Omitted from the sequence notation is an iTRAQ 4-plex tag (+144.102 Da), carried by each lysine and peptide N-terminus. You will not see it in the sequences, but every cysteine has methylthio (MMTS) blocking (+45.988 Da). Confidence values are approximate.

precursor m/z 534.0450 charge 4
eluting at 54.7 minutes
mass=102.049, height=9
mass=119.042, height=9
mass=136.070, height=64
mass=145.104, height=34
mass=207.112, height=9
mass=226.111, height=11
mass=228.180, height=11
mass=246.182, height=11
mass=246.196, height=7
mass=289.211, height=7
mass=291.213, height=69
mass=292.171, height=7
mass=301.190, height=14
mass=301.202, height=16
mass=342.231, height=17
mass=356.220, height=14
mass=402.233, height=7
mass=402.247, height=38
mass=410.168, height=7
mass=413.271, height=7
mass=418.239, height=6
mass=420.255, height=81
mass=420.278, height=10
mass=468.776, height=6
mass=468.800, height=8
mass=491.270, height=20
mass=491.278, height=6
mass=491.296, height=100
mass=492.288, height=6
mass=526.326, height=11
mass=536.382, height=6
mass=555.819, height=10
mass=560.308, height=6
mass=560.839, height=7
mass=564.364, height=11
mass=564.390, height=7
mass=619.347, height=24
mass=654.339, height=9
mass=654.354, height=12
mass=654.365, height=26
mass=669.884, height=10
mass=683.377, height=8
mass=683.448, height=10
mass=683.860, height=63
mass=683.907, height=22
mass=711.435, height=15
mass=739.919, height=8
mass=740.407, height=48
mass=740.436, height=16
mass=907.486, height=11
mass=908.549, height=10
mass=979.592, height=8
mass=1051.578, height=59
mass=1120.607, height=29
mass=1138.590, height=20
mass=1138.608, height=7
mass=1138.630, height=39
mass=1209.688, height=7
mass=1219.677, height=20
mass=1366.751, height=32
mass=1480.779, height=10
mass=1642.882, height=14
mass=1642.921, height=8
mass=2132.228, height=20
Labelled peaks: 291.213 = y1 +K, 420.255 = y2 +E, 491.296 = y3 +A, 654.354 = y4 +Y, 292.171 = b1 +F, 564.364 = b2 +K, 711.435 = b3 +F, 356.220 = b3^2+, 468.776 = b5^2+ +PQ, 1051.578 = b6 +D, 1138.608 = b7 +S, 619.347 = b8^2+ +V, 1366.751 = b9 +E, 683.860 = b9^2+, 740.407 = b10^2+ +L, 1642.882 = b11 +Y, 402.247 = y2-H2O, 654.339 = y10-H2O^2+, 1120.607 = b7-H2O, 1219.677 = b8-H2O, 536.382 = a2, 683.448 = a3
Putative peptide: FKFPQDSVELYAEK
Posterior probability: 99%
Formula: C92[13C]9H153N20[15N]3O27
Calculated mass: 2132.1519 Da
Intensity explained: 54%
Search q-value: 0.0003

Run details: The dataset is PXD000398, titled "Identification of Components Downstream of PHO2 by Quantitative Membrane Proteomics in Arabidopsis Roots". Species: Arabidopsis thaliana. Experimental condition: material: root; fraction: SCX fraction 48. The peptides result from digestion with trypsin. Note that the instrument was TripleTOF 5600.